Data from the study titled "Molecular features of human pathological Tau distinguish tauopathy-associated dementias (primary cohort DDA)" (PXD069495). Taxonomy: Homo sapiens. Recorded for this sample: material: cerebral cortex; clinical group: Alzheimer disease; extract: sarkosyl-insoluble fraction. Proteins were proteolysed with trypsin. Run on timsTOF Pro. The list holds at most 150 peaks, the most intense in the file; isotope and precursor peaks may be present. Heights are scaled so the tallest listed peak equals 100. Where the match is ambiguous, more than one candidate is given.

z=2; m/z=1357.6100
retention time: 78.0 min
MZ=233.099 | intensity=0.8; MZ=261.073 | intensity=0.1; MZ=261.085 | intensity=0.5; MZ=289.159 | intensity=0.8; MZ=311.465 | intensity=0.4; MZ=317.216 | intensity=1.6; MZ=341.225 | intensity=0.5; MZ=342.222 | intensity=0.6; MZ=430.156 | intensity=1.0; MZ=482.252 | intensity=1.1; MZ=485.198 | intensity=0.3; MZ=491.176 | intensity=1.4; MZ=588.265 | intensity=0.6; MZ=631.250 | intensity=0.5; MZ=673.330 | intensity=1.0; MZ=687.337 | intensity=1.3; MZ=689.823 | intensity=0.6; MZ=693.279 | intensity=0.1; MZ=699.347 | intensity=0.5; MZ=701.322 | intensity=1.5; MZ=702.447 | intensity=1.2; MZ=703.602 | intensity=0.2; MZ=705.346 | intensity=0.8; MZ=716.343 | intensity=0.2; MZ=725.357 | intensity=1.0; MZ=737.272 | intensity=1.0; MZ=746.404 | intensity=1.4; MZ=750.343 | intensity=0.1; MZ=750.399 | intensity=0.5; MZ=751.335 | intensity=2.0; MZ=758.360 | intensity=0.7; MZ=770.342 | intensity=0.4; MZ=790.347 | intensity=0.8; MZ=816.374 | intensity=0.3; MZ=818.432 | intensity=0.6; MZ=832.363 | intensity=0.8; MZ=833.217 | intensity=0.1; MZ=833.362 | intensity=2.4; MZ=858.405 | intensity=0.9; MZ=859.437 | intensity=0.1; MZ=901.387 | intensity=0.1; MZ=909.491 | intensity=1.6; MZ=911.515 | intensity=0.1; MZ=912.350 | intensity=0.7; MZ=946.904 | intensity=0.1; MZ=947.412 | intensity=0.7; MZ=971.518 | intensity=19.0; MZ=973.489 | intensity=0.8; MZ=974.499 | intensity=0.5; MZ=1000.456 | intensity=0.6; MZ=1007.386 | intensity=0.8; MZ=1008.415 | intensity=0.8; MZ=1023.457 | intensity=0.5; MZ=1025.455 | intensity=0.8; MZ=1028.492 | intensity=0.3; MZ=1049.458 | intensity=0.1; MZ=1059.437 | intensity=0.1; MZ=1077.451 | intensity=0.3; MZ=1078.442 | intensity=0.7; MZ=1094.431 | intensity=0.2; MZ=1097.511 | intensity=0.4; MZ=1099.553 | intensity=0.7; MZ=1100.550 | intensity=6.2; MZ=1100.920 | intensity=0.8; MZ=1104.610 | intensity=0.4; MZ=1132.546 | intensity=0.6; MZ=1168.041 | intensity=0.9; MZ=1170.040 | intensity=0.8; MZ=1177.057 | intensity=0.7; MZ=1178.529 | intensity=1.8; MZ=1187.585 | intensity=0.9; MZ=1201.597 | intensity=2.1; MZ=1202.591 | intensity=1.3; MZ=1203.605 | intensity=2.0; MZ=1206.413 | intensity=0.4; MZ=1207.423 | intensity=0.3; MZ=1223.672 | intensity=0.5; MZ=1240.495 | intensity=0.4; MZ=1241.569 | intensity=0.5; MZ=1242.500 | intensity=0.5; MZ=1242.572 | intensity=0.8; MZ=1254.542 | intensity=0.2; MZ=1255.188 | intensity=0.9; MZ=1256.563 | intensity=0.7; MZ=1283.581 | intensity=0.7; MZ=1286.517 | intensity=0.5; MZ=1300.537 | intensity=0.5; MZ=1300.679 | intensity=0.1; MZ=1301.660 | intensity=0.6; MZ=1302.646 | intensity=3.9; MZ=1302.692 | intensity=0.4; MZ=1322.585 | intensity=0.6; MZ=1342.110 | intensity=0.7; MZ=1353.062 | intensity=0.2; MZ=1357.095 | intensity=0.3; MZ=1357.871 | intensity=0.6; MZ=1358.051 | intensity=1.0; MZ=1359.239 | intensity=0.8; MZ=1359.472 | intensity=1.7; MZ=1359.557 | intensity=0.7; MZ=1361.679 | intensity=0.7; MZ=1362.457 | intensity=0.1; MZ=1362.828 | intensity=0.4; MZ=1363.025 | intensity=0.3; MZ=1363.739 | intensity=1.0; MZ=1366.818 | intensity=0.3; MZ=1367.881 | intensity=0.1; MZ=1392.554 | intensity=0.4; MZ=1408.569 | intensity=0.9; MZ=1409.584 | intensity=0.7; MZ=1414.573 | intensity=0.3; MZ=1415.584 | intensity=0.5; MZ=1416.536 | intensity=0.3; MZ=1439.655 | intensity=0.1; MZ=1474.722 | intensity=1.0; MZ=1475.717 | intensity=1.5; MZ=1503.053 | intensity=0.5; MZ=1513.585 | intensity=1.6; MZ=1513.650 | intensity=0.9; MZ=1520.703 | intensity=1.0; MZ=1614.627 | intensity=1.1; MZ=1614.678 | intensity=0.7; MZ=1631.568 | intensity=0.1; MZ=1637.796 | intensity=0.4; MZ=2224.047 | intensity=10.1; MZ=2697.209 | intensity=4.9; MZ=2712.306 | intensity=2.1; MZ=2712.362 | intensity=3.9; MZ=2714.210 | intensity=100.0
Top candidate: MTEEPLMC(+71.04)AYC(+71.04)VTEPGAGSDVAGIK, probability 90%
Chemical formula: C114H184N28O40S4 | Calculated monoisotopic mass: 2713.2107 Da | Explained intensity: 66% | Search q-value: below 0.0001 | Source protein: Medium-chain specific acyl-CoA dehydrogenase, mitochondrial (ACADM, P11310) | Protein positions: 149-173 | Stretches of unproven order: M1-T2, P5-L6, C8-A9, P15-A17, G18-A22, G23-K25
Identified fragments:
2714.210	precursor
971.518	y11
2224.047	y21
1100.550	y12
1201.597	y13
317.216	y3
1475.717	y15 M+1
701.322	b6
491.176	b4
746.404	y8
1202.591	y13 M+1
1474.722	y15
1168.041	y22-H2O++
832.363	b7
233.099	b2
1177.057	y22++
1283.581	y24-NH3++
1614.678	b13
1241.569	y23++
1415.584	b11 M+1
1240.495	b10
1637.796	y16
1414.573	b11
485.198	PGAGSD internal
1077.451	b9
1059.437	b9-H2O
1300.679	y14